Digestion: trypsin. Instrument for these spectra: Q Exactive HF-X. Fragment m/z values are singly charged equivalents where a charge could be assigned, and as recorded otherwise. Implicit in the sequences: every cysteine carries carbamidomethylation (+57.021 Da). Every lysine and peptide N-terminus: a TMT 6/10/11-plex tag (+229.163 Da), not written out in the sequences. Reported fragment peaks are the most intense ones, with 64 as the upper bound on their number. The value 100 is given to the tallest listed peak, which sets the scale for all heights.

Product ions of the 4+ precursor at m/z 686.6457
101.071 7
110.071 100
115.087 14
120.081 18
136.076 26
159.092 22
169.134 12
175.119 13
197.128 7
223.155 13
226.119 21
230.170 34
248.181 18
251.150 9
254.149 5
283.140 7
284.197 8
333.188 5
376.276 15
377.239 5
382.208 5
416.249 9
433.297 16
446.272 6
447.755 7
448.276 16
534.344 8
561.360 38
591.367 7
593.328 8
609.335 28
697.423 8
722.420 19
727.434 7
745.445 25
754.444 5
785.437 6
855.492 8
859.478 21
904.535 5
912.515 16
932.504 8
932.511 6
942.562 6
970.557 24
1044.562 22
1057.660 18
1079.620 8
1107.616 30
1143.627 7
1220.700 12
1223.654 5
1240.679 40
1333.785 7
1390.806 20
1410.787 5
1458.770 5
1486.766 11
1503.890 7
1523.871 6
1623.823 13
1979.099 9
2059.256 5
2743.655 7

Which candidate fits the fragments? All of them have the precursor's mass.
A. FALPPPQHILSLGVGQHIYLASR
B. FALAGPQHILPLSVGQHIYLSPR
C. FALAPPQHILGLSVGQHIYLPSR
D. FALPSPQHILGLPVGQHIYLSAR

FALPSPQHILGLPVGQHIYLSAR, labeled D.

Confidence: 0.99
Peak labels:
110.071  imm(H)
1240.679  y11
561.360  b3
230.170  cleaved tag
1107.616  b8
609.335  y5
136.076  imm(Y)
745.445  b5
970.557  b7
1044.562  y9
226.119  int. PQ
859.478  y7
1390.806  b11
722.420  y6
120.081  imm(F)
448.276  b2
223.155  int. HI-CO
175.119  y1
1220.700  b9
169.134  int. PV-CO
251.150  int. HI
284.197  int. ILG
1079.620  a8
1143.627  y10
1333.785  b10
1503.890  b12
727.434  b5-H2O
197.128  int. PV
101.071  imm(Q)
1523.871  y14
942.562  a7
446.272  y4
377.239  b1
254.149  int. PVG
333.188  y3
1410.787  y13
382.208  int. PVGQ
1223.654  y11-NH3